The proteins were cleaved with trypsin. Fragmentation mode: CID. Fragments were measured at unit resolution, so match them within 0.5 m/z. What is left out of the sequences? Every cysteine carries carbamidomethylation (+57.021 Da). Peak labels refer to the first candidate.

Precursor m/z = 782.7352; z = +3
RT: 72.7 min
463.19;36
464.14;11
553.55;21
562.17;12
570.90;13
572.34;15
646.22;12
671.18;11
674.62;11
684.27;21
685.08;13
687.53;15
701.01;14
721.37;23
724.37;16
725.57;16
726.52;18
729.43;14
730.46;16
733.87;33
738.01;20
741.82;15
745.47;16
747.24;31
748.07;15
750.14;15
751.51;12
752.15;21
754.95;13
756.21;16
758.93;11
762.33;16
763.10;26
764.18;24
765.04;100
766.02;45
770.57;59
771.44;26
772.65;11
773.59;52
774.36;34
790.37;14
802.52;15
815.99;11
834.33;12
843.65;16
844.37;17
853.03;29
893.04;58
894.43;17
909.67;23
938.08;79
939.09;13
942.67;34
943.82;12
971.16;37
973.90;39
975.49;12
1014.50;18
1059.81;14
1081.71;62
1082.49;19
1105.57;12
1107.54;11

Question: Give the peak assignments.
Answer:
463.19  y_5
464.14  y_5 isotope
562.17  y_6
687.53  y_13++
729.43  b_14++
752.15  y_14++
790.37  y_8
802.52  y_15++
843.65  b_16++
844.37  b_9
853.03  y_16++
893.04  b_17++
909.67  y_17++
938.08  y_18++
942.67  b_18++
971.16  b_19++
973.90  y_19++
1014.50  b_20++
1081.71  y_21++

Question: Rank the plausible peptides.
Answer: ALSEAGLTTESLHFVEVVGSGSR (prob. 0.99)

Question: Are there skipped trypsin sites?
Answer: Zero.

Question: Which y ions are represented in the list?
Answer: y5, y6, y8, y13, y14, y15, y16, y17, y18, y19 and y21.